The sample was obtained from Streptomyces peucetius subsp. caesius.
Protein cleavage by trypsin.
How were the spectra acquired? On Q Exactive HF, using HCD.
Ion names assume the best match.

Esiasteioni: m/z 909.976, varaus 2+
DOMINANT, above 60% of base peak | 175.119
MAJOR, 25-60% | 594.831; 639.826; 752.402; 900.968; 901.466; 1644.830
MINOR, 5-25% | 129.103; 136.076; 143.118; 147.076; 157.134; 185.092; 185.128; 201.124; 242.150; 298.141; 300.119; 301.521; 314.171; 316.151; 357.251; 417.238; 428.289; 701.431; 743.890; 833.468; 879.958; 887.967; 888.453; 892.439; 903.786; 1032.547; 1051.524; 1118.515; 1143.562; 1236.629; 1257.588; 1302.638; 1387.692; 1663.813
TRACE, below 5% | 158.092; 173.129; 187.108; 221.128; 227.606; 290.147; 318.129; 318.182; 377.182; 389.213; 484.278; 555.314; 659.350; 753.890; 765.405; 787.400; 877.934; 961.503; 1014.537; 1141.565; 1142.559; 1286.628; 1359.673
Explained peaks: 175.12 -> y1+, 290.15 -> y2+, 389.21 -> y3+, 701.43 -> y6+, 1032.55 -> y9+, 594.83 -> y10++, 752.40 -> y13++, 201.12 -> b2+, 316.15 -> b3+, 787.40 -> b7+, 1118.52 -> b10+, 1302.64 -> b12+, 765.41 -> b14++, 1644.83 -> b15+, 158.09 -> y1-NH3+, 1014.54 -> y9-H2O+, 1387.69 -> y12-NH3+, 743.89 -> y13-NH3++, 298.14 -> b3-H2O+, 173.13 -> a2+, 900.97 -> p-H2O++, 901.47 -> p-NH3++, 157.13 -> int(AL-CO), 185.13 -> int(AL), 314.17 -> int(EAL)
Suggested sequence: VTDVTDRAMEALKVDR (almost certain, 99%)
Mods: none; Molecular formula: C75H131N23O27S; Calculated mass: 1817.9305 Da; Share of listed intensity explained: 60%; Cleavages seen: 9 of 15; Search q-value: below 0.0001; Neutral mass: 1817.937 Da; Stretches of unproven order: V1-T2, V4-D6, A8-E10, A11-L12